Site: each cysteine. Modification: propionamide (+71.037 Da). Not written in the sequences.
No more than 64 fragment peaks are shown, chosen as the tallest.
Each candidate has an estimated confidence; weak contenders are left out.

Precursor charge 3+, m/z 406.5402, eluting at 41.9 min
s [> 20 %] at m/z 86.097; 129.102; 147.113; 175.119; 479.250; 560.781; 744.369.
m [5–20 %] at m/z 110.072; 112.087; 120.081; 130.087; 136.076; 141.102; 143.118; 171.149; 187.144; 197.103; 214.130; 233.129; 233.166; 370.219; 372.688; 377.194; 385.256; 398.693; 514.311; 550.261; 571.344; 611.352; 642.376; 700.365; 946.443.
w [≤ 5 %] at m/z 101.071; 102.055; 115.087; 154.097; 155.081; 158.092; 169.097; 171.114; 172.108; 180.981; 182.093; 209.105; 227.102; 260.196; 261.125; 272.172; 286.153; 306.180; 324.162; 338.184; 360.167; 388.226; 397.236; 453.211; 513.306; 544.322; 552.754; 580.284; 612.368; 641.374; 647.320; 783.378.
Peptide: PYGRPPPYDR
Confidence: 99%
Modified residues: none; Calculated monoisotopic mass: 1216.5989 Da; Share of listed intensity explained: 46%; Bond coverage: 7 of 9; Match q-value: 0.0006; From protein: Cleavage and polyadenylation specificity factor subunit 6 (CPSF6, Q16630); Protein positions: 383-392; Taxon: Homo sapiens; Cleavage: one end was not made by the enzyme; Order not shown by the fragments: G3-R4, Y8-D9
Fragment matches: 112.087: imm. R-NH3, 136.076: imm. Y, 158.092: y1-NH3, 175.119: y1, 214.130: internal GR, 233.129: a2, 261.125: b2, 286.153: b5^2, 324.162: y5^2, 372.688: y6^2, 377.194: internal YGR, 453.211: y3, 479.250: y8^2, 550.261: y4, 560.781: y9^2, 647.320: y5, 744.369: y6

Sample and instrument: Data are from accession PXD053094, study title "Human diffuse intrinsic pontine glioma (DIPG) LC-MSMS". Organism of origin: Homo sapiens. The digesting enzyme was trypsin. Instrument used: Q Exactive HF. Fragmentation used: HCD.